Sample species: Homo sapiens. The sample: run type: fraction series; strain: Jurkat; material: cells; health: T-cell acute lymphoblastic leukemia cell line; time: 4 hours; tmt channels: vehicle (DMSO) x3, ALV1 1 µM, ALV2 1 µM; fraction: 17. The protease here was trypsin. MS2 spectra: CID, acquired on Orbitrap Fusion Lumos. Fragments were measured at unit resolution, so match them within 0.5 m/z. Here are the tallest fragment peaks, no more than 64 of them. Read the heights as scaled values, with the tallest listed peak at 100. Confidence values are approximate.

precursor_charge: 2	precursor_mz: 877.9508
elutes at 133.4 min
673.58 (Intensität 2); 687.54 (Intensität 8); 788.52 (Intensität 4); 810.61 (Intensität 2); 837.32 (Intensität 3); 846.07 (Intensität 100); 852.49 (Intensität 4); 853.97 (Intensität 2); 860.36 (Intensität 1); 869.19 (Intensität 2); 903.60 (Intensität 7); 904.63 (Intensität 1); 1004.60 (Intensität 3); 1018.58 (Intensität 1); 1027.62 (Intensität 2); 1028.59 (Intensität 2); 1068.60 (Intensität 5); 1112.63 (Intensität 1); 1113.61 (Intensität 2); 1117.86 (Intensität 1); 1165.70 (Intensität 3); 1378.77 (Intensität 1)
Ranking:
  [+229.1629]-M[+15.9949]NVFDTDLQALSR [0.90]
Calculated mass: 1753.8872 Da
Precursor mass error: -0.1 ppm
Explained intensity: 18%
Backbone bonds with an ion: 3 of 12
Source protein: Sarcoplasmic/endoplasmic reticulum calcium ATPase 3 (ATP2A3, Q93084)
Position in protein: 452-464
Protein's organism: Homo sapiens
Labelled peaks:
* 687.54 = y6
* 852.49 = b5
* 903.60 = y8
* 904.63 = y8 isotope
* 1068.60 = b7
* 1165.70 = y10